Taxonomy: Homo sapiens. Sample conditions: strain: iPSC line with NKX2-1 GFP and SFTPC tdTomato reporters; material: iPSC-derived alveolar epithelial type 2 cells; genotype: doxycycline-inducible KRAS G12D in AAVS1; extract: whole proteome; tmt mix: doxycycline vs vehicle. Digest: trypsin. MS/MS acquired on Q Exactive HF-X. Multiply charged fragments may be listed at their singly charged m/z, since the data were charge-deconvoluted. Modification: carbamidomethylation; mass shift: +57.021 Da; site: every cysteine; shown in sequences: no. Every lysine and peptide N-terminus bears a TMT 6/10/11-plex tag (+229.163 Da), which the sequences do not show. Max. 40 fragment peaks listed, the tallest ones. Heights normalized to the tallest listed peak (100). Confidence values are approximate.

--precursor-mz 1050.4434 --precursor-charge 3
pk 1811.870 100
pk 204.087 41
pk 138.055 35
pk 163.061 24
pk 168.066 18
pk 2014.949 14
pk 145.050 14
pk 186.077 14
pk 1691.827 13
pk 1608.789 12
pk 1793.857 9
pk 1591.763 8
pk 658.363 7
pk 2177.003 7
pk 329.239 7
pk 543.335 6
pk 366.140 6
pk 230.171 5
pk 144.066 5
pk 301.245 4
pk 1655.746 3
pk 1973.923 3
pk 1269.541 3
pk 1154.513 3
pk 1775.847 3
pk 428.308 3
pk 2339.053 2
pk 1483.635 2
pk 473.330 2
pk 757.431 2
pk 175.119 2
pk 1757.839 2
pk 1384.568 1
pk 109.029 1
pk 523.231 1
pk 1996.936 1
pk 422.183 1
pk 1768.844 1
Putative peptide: VVDDVSN(HexNAc2Hex7)QTSCR
Assignment confidence: highly likely, 90%
Modifications: an N-glycan of composition HexNAc2Hex7 on N7
Molecular formula: C119[13C]4H206N21[15N]O70S
Theoretical neutral mass: 3148.3061 Da
Precursor error: +0.7 ppm
Matched intensity: 75%
Bond coverage: 8 of 11
Protein: Cytokine receptor-like factor 1 (CRLF1, O75462)
Protein's organism: Homo sapiens
Residues whose order the peaks leave open: S6-Q8, S10-C11
Fragment matches:
pk 1811.870 100 "Y1"
pk 204.087 41 "HexNAc oxonium"
pk 138.055 35 "HexNAc fragment oxonium"
pk 163.061 24 "?"
pk 168.066 18 "HexNAc-2H2O oxonium"
pk 2014.949 14 "Y2"
pk 145.050 14 "?"
pk 186.077 14 "HexNAc-H2O oxonium"
pk 1691.827 13 "?"
pk 1608.789 12 "Y0"
pk 1793.857 9 "?"
pk 1591.763 8 "?"
pk 658.363 7 "b4"
pk 2177.003 7 "Y3"
pk 329.239 7 "b1"
pk 543.335 6 "b3"
pk 366.140 6 "HexHexNAc oxonium"
pk 230.171 5 "intact tag"
pk 144.066 5 "HexNAc fragment oxonium"
pk 301.245 4 "a1"
pk 1655.746 3 "?"
pk 1973.923 3 "?"
pk 1269.541 3 "?"
pk 1154.513 3 "?"
pk 1775.847 3 "?"
pk 428.308 3 "b2"
pk 2339.053 2 "Y4"
pk 1483.635 2 "?"
pk 473.330 2 "?"
pk 757.431 2 "b5"
pk 175.119 2 "y1"
pk 1757.839 2 "?"
pk 1384.568 1 "?"
pk 109.029 1 "?"
pk 523.231 1 "y4"
pk 1996.936 1 "?"
pk 422.183 1 "y3"
pk 1768.844 1 "?"